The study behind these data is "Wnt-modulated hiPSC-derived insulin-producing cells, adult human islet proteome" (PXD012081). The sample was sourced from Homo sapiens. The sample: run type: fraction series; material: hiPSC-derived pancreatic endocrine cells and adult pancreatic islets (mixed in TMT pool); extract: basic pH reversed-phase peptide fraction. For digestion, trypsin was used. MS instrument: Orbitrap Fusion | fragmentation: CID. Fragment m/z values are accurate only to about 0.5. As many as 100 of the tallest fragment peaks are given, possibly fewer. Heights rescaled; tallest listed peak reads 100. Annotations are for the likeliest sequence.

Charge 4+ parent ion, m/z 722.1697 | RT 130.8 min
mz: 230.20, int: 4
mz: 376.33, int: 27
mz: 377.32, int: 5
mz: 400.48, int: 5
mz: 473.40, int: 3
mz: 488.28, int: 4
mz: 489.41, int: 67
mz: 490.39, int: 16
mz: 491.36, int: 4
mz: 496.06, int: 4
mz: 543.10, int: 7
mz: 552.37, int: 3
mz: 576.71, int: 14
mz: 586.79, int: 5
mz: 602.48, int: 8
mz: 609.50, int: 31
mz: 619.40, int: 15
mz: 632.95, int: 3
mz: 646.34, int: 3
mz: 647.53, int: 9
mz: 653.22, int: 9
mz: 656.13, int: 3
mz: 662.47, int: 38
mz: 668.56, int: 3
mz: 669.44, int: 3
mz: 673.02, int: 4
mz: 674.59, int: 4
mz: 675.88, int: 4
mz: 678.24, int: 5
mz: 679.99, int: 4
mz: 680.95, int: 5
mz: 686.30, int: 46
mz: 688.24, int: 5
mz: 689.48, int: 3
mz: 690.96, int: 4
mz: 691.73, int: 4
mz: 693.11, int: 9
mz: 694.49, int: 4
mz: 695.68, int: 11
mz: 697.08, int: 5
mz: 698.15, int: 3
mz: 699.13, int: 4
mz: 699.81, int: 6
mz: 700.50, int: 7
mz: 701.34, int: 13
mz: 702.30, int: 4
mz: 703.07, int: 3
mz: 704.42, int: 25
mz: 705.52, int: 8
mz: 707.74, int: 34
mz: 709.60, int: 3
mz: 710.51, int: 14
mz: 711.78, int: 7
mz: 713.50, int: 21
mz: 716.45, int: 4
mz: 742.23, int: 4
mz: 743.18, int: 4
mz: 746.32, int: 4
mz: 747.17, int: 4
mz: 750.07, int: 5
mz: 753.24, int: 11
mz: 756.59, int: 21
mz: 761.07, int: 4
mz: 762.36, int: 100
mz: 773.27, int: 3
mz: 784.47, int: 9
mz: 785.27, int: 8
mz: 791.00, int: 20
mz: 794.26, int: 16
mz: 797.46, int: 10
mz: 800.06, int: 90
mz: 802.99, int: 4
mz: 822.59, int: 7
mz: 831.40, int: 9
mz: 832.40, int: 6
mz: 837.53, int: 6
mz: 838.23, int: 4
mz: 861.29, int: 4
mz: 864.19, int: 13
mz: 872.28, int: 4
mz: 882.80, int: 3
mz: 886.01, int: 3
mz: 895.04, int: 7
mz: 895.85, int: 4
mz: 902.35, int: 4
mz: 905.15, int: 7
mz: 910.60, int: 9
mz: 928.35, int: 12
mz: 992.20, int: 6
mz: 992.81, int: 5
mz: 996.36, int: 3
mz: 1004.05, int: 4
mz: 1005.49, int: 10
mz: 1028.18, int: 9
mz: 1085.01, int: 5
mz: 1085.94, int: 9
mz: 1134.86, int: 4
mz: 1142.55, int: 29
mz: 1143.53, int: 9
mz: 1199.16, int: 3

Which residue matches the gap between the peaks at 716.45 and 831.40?
They sit 114.95 apart, and that matches aspartate (D) (residue mass 115.03).

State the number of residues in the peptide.
19 residues.

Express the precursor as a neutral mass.
From (m/z − 1.00728) × 4 we get 2884.650 Da.

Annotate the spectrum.
376.33 -> y1 +K(+229.16); 489.41 -> y2 +L; 602.48 -> y3 +I; 716.45 -> y4 +N; 831.40 -> y5 +D; 694.49 -> y10^2+; 700.50 -> b2 +(+229.16)-K(+229.16)L; 864.19 -> b11^2+; 576.71 -> b11^3+; 928.35 -> b12^2+ +Q; 619.40 -> b12^3+; 662.47 -> b13^3+ +E; 1028.18 -> b14^2+ +A; 1085.94 -> b15^2+ +D; 762.36 -> b16^3+ +N; 1142.55 -> b16^2+ or y8-NH3; 377.32 -> y1 iso1; 490.39 -> y2 iso1; 832.40 -> y5 iso1

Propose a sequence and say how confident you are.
{"(+229.16)-K(+229.16)LVVADREEVEQEADNILK(+229.16)": 0.99}

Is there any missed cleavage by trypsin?
Cleavage did not occur after K1 and R7; the total is 2.

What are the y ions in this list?
y1, y2, y3, y4, y5 and y10.